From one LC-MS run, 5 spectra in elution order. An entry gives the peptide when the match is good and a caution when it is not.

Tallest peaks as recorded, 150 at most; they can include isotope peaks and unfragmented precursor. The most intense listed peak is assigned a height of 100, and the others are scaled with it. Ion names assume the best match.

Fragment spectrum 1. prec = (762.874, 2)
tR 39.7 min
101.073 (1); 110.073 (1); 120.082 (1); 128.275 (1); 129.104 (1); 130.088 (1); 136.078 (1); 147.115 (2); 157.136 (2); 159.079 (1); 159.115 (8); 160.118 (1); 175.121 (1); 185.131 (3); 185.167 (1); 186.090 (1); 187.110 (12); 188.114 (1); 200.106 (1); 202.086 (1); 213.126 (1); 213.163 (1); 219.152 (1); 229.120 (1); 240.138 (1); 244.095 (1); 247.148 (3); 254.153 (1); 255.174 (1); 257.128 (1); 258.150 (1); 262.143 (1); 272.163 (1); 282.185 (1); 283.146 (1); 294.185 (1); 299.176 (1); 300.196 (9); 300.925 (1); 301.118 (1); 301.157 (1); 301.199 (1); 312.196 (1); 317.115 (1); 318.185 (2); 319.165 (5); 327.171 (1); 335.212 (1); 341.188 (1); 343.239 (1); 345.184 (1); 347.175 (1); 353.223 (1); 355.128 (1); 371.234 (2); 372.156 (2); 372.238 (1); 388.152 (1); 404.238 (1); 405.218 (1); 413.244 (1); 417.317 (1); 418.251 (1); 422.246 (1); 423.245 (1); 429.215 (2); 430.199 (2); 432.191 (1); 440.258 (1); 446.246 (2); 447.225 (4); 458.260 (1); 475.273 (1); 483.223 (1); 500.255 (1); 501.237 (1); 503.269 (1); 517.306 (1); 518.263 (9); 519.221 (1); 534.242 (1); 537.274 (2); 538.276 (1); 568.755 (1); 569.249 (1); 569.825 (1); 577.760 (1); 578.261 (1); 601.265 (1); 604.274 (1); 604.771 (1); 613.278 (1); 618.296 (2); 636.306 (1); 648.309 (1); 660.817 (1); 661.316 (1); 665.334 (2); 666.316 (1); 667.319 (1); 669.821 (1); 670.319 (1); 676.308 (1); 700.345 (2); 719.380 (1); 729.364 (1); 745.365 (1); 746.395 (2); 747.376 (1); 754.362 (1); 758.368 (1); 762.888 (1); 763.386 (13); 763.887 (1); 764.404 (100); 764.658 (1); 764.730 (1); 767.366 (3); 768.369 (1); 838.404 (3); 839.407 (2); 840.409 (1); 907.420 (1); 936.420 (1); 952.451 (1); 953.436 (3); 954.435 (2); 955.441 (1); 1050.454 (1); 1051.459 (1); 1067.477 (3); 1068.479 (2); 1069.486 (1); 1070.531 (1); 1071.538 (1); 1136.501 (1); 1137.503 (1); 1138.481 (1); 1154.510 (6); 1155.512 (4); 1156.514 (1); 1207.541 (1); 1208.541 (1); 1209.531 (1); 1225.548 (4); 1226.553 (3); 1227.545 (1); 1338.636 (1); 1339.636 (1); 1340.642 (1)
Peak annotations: 147.115: y1, 294.185: y2, 422.246: y3, 537.274: y4, 666.316: y5, 767.366: y6, 838.404: y7, 953.436: y8, 1067.477: y9, 534.242: y9^2+, 1154.510: y10, 577.760: y10^2+, 1225.548: y11, 613.278: y11^2+, 1338.636: y12, 669.821: y12^2+, 187.110: b2, 300.196: b3, 371.234: b4, 129.104: y1-H2O, 130.088: y1-NH3, 404.238: y3-H2O, 405.218: y3-NH3, 648.309: y5-H2O, 1050.454: y9-NH3, 1136.501: y10-H2O, 568.755: y10-H2O^2+, 569.249: y10-NH3^2+, 1207.541: y11-H2O, 604.274: y11-H2O^2+, 660.817: y12-H2O^2+, 282.185: b3-H2O, 353.223: b4-H2O, 440.258: b5-H2O, 670.319: b7-NH3, 159.115: a2, 343.239: a4, 754.362: prec-NH3^2+, 157.136: int. LA-CO, 159.079: int. AS, 185.131: int. LA, 185.167: int. VL-CO, 202.086: int. SN, 213.163: int. VL, 244.095: int. DQ, 254.153: int. LAS-H2O, 272.163: int. LAS, 301.118: int. NN[Deamidated]A, 317.115: int. SNN[Deamidated], 388.152: int. ASNN[Deamidated], 101.073: immonium Q, 120.082: immonium F, 160.118: a2 13C, 188.114: b2 13C, 372.238: b4 13C, 423.245: y3 13C, 538.276: y4 13C, 578.261: y10^2+ 13C, 604.771: y11-H2O^2+ 13C, 661.316: y12-H2O^2+ 13C, 667.319: y5 13C, 768.369: y6 13C, 839.407: y7 13C, 840.409: y7 13C2, 954.435: y8 13C, 955.441: y8 13C2, 1051.459: y9-NH3 13C, 1068.479: y9 13C, 1069.486: y9 13C2, 1137.503: y10-H2O 13C, 1155.512: y10 13C, 1156.514: y10 13C2, 1208.541: y11-H2O 13C, 1226.553: y11 13C, 1339.636: y12 13C, 1340.642: y12 13C2
Possible identities:
1) SVLASNN[Deamidated]ATEDQFK (high)
2) SVLASN[Deamidated]NATEDQFK (very low)
Elemental formula: C64H101N17O26 | Intensity explained: 37%

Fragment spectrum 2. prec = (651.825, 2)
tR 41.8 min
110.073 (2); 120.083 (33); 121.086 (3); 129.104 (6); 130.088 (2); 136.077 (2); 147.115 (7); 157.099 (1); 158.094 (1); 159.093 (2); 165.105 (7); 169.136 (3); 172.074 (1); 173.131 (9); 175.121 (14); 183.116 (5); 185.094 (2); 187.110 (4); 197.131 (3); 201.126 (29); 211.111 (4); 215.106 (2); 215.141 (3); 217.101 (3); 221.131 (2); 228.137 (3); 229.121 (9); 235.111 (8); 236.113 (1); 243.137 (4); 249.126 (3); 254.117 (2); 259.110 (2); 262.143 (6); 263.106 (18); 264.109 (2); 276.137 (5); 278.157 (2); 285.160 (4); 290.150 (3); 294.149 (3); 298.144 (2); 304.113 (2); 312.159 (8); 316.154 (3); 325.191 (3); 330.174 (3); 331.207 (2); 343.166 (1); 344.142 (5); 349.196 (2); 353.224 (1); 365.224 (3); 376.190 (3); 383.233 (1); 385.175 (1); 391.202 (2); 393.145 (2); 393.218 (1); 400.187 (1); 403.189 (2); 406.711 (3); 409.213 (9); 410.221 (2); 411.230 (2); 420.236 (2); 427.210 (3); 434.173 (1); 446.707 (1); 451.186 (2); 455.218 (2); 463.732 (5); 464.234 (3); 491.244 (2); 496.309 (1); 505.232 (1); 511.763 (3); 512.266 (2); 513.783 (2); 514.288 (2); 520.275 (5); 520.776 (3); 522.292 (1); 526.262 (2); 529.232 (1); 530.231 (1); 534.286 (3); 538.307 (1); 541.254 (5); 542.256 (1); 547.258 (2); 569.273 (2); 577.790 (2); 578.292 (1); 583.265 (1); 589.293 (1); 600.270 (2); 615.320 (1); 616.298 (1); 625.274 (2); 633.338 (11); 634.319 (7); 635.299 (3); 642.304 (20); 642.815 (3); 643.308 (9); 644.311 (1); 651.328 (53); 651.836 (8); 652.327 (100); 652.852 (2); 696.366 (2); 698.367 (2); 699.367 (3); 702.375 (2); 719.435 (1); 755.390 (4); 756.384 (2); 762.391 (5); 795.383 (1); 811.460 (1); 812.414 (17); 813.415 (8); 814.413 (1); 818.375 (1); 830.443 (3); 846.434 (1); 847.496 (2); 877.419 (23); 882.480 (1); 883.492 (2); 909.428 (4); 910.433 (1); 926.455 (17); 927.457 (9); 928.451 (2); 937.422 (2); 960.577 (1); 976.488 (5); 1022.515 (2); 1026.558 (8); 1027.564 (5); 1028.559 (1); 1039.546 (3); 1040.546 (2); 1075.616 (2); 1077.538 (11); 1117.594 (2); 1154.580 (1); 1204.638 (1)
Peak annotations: 175.121: y1, 290.150: y2, 427.210: y3, 541.254: y4, 642.304: y5, 755.390: y6, 812.414: y7, 406.711: y7^2+, 926.455: y8, 463.732: y8^2+, 1039.546: y9, 520.275: y9^2+, 1154.580: y10, 577.790: y10^2+, 263.106: b2, 376.190: b3, 547.258: b5, 158.094: y1-NH3, 625.274: y5-NH3, 795.383: y7-NH3, 909.428: y8-NH3, 455.218: y8-NH3^2+, 1022.515: y9-NH3, 511.763: y9-NH3^2+, 569.273: y10-NH3^2+, 235.111: a2, 642.815: prec-NH3^2+, 651.328: prec^2+, 285.160: int. ING, 343.166: int. DIN, 400.187: int. DING, 110.073: immonium H, 120.083: immonium F, 121.086: immonium F 13C, 236.113: a2 13C, 264.109: b2 13C, 464.234: y8^2+ 13C, 512.266: y9-NH3^2+ 13C, 520.776: y9^2+ 13C, 542.256: y4 13C, 578.292: y10^2+ 13C, 643.308: y5 13C, 644.311: y5 13C2, 813.415: y7 13C, 814.413: y7 13C2, 910.433: y8-NH3 13C, 927.457: y8 13C, 1040.546: y9 13C
Possible identities:
1) FDINGITNHDR isolated at M+1 (very high)
Elemental formula: C55H84N18O19 | Intensity explained: 39% | Source protein: Replication-associated protein (C122C_0155, A0ABM9V4Y4) | Residues: 241-251

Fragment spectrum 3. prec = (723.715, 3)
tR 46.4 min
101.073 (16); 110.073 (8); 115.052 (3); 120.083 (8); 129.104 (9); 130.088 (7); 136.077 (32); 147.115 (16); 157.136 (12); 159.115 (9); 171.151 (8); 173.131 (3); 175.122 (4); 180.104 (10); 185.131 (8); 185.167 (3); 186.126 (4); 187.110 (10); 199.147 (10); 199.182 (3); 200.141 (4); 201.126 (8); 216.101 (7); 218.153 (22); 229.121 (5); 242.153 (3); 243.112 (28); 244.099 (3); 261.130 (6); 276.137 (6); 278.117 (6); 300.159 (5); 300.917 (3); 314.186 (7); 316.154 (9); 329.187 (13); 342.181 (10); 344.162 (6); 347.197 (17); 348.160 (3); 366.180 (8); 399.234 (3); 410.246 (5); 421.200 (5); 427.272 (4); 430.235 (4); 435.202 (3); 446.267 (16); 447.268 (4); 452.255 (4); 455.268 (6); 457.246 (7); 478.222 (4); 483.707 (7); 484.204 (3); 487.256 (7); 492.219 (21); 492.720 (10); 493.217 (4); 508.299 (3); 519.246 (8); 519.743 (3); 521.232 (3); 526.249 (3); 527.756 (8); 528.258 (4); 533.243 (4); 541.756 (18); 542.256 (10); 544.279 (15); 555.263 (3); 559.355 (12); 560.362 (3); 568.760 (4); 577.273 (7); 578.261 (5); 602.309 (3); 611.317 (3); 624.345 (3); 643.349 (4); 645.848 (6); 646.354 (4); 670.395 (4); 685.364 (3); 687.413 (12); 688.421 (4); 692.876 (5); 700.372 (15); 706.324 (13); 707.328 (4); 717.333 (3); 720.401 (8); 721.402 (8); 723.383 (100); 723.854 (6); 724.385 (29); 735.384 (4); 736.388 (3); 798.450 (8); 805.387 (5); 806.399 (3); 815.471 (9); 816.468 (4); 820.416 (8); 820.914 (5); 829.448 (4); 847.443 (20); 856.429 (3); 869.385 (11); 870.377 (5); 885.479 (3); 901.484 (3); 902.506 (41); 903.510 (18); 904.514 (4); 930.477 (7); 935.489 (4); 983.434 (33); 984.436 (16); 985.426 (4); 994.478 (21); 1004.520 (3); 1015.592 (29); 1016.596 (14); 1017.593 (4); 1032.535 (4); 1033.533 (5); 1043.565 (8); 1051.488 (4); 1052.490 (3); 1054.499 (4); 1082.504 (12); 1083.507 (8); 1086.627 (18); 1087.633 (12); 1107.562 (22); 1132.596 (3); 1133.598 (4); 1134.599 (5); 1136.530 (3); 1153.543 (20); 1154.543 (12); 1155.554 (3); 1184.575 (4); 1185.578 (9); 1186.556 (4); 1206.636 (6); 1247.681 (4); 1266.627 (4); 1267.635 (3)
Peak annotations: 147.115: y1, 218.153: y2, 347.197: y3, 1086.627: y10, 229.121: b2, 366.180: b3, 578.261: b5, 706.324: b6, 869.385: b7, 435.202: b7^2+, 983.434: b8, 492.219: b8^2+, 1082.504: b9, 541.756: b9^2+, 129.104: y1-H2O, 130.088: y1-NH3, 200.141: y2-H2O, 329.187: y3-H2O, 483.707: b8-NH3^2+, 533.243: b9-NH3^2+, 201.126: a2, 723.383: prec^3+, 344.162: int. SQQ, 457.246: int. LSQQ, 717.333: int. PDQYNV, 101.073: immonium Q, 110.073: immonium H, 136.077: immonium Y, 484.204: b8-NH3^2+ 13C, 492.720: b8^2+ 13C, 493.217: b8^2+ 13C2, 542.256: b9^2+ 13C, 707.328: b6 13C, 984.436: b8 13C, 1083.507: b9 13C, 1087.633: y10 13C
Possible identities:
1) LDHPDQYNVVLSQQLAEAK isolated at M+1 (very high)
Elemental formula: C95H150N26O32 | Intensity explained: 38% | Source protein: Nicotinate phosphoribosyltransferase (pncB, A0A9Q3SXI5) | Residues: 417-435

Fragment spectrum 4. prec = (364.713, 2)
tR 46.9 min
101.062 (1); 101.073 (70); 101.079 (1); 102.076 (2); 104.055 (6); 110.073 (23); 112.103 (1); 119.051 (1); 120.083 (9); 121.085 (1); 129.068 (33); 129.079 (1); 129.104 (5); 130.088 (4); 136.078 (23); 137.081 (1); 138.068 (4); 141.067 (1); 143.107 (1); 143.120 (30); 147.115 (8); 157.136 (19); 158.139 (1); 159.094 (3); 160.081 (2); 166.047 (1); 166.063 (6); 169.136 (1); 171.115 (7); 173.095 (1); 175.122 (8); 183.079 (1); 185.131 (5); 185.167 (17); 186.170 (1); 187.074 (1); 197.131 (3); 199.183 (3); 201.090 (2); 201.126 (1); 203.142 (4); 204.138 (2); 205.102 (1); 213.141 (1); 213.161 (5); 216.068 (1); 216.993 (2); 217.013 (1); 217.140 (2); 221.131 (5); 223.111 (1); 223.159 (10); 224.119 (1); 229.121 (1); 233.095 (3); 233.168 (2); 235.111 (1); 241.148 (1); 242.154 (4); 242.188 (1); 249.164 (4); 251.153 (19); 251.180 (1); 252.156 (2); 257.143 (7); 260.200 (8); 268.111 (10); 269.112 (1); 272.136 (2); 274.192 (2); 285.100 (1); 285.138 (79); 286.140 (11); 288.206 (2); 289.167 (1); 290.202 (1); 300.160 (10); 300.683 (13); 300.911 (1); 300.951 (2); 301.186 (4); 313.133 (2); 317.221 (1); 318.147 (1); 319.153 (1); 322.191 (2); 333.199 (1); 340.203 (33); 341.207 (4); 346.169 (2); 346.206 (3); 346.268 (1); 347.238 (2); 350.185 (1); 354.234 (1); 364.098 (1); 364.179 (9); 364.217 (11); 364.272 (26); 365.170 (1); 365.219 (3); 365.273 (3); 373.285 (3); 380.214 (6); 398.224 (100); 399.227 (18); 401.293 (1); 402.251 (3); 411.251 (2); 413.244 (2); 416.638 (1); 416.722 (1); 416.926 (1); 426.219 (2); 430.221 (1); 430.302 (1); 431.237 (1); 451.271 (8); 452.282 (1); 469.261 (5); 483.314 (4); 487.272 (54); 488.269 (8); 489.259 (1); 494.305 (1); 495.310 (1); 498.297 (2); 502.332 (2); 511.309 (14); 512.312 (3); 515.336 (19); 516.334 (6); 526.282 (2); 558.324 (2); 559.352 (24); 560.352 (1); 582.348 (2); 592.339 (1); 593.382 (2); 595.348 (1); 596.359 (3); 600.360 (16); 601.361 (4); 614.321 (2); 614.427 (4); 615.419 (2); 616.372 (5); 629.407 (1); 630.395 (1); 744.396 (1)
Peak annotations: 203.142: y2, 340.203: y3, 487.272: y4, 600.360: y5, 300.683: y5^2+, 129.068: b2, 242.154: b3, 526.282: b5, 185.131: y2-H2O, 322.191: y3-H2O, 469.261: y4-H2O, 101.073: a2, 398.224: int. IFH, 511.309: int. IFHI, 110.073: immonium H, 120.083: immonium F, 102.076: a2 13C, 121.085: immonium F 13C, 301.186: y5^2+ 13C, 341.207: y3 13C, 399.227: int. IFH 13C, 512.312: int. IFHI 13C, 601.361: y5 13C
Possible identities:
1) GAIFHIA (moderate)

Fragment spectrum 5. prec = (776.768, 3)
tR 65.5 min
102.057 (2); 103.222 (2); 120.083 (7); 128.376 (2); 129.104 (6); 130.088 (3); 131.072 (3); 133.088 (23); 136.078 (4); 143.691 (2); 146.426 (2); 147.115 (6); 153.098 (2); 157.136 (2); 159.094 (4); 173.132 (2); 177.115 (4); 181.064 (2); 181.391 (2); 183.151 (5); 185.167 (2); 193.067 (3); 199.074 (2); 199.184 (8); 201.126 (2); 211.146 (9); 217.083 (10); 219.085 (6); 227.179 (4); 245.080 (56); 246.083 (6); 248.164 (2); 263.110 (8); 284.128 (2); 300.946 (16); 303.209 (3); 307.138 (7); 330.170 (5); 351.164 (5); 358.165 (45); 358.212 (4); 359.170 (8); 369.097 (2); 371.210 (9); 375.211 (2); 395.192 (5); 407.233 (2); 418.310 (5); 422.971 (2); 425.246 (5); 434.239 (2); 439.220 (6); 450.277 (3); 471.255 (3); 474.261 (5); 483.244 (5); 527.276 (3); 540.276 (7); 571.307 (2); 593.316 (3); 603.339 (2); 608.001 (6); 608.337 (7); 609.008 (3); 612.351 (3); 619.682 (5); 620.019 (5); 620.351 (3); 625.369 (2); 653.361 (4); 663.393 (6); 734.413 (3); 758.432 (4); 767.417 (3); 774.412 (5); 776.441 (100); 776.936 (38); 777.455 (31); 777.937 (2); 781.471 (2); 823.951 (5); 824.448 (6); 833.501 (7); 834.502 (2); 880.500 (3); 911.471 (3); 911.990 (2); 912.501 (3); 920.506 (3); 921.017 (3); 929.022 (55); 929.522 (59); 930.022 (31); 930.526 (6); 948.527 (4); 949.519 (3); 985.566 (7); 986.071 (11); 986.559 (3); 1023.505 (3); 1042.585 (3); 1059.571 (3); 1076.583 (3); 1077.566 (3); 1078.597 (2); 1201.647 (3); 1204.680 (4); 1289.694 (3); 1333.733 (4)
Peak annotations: 147.115: y1, 303.209: y3, 450.277: y4, 663.393: y7, 833.501: y9, 948.527: y10, 1076.583: y11, 1204.680: y12, 774.412: y15^2+, 823.951: y16^2+, 880.500: y17^2+, 929.022: y18^2+, 985.566: y19^2+, 245.080: b2, 358.165: b3, 471.255: b4, 129.104: y1-H2O, 130.088: y1-NH3, 920.506: y18-NH3^2+, 217.083: a2, 330.170: a3, 183.151: int. LP-CO, 199.184: int. LL-CO, 211.146: int. LP, 227.179: int. LL, 425.246: int. PLVD, 540.276: int. PLVDD, 653.361: int. PLVDDI, 102.057: immonium E, 120.083: immonium F, 246.083: b2 13C, 359.170: b3 13C, 824.448: y16^2+ 13C, 834.502: y9 13C, 929.522: y18^2+ 13C, 930.022: y18^2+ 13C2, 930.526: y18^2+ 13C3, 986.071: y19^2+ 13C
Possible identities:
1) DELLPLVDDIKQDGLGGVFGVK isolated at M+1 (very high)
Elemental formula: C105H171N25O34 | Intensity explained: 49% | Source protein: Glutamyl aminopeptidase (pepA, A0A9Q3SUW3) | Residues: 31-52

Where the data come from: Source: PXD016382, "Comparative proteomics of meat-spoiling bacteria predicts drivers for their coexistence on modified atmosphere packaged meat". Experimental condition: material: bacterial cells; medium: meat simulation medium; time: exponential growth phase. The peptides come from proteins digested with trypsin. Acquisition: HCD on Q Exactive HF-X.